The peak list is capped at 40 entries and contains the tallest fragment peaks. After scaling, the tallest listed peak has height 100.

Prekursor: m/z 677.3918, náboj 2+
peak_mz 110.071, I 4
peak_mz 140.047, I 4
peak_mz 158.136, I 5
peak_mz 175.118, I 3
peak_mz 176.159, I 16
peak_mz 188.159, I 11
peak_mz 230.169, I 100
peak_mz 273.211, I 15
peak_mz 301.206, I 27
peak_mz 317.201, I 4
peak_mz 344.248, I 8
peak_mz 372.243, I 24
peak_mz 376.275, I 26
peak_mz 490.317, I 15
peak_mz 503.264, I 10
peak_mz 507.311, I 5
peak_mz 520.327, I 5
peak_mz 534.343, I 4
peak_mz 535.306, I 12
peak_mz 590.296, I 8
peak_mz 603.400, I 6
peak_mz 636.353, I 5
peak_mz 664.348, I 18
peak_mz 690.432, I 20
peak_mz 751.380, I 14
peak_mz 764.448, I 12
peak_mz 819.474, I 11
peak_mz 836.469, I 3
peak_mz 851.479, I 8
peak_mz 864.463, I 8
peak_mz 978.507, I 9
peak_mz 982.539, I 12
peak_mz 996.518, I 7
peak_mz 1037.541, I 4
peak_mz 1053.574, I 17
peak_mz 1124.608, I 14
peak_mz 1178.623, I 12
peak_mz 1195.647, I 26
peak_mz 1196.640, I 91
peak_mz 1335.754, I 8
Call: [+229.1629]-AAYESLNK[+229.1629]
ID confidence: very strong
Lower-ranked matches: -
Modifications: a TMT 6/10/11-plex tag on the N-terminus and a TMT 6/10/11-plex tag on K8 | Theoretical neutral mass: 1352.7706 Da | Cleavages seen: 7 of 7 | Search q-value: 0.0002 | Protein: RNA-binding protein RO60 (NEMVEDRAFT_v1g199545, A7RN19) | Position in protein: 111-118 | Species: Nematostella vectensis | Neutral mass: 1352.769 Da
Interpreted peaks:
230.169 whole tag
273.211 a1
301.206 b1
344.248 a2
372.243 b2
376.275 y1
490.317 y2
507.311 a3
535.306 b3
603.400 y3
636.353 a4
664.348 b4
690.432 y4
751.380 b5
819.474 y5
836.469 a6
864.463 b6
978.507 b7
982.539 y6
1053.574 y7

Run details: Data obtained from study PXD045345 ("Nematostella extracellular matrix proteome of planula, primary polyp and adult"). The sample comes from Nematostella vectensis. Sample conditions: material: decellularized mesoglea (extracellular matrix). Proteolysis was carried out with trypsin. Measured on Q Exactive.